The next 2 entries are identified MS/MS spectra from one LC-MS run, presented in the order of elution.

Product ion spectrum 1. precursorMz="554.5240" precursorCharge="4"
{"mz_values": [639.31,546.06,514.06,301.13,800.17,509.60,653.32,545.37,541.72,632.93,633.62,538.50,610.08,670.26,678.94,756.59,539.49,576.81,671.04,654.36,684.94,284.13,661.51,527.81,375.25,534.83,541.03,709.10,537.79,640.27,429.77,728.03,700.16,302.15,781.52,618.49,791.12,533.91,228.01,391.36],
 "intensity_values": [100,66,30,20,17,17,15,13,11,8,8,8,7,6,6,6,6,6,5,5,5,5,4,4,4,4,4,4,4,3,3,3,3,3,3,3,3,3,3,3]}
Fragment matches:
375.25 → y3 +VTR
538.50 → y4 +Y
653.32 → y5 +D
781.52 → y6 +K
541.72 → y9²⁺ +TSL
728.03 → y12²⁺ +DEQ
756.59 → y13²⁺ +G
800.17 → y14²⁺ +S
639.31 → y17³⁺ +STK
301.13 → b2 +YH
654.36 → y5 13C
Peptide: YHSTKSGDEQTSLKDYVTR (0.98)
Backbone bonds with an ion: 9 of 18
Measured neutral mass: 2214.067 Da

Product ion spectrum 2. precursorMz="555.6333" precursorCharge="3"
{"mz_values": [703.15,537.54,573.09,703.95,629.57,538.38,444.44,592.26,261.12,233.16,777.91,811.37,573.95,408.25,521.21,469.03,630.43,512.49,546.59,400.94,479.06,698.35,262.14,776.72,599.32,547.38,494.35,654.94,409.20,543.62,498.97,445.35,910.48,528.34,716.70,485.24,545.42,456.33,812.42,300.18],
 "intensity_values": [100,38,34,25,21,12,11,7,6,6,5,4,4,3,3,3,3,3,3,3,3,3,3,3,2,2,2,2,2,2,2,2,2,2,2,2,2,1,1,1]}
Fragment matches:
400.94 → y7²⁺
444.44 → y8²⁺ +S
537.54 → y9²⁺ +W
573.09 → y10²⁺ +A
629.57 → y11²⁺ +I
261.12 → b2 +IF
408.25 → b3 +F
521.21 → b4 +I
592.26 → b5 +A
233.16 → a2
703.15 → y12²⁺ or y6
Peptide: IFFIAWSPDTGRVR (0.95)
Backbone bonds with an ion: 6 of 13
Measured neutral mass: 1663.878 Da

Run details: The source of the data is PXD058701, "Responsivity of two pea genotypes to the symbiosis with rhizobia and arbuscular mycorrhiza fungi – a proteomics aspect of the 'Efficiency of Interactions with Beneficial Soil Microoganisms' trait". Biological source: Lathyrus oleraceus. Sample conditions: strain: k-8274 (cv. Vendevil, highly responsive); material: root; treatment: Rhizobium leguminosarum bv. viciae RCAM 1026 + arbuscular mycorrhizal fungi; time: 4 weeks growth; medium: non-sterile soil. The proteins had been digested by trypsin. The instrument in this experiment was LTQ Orbitrap; ions were fragmented by CID. Fragment masses are of low resolution, good to about 0.5 m/z.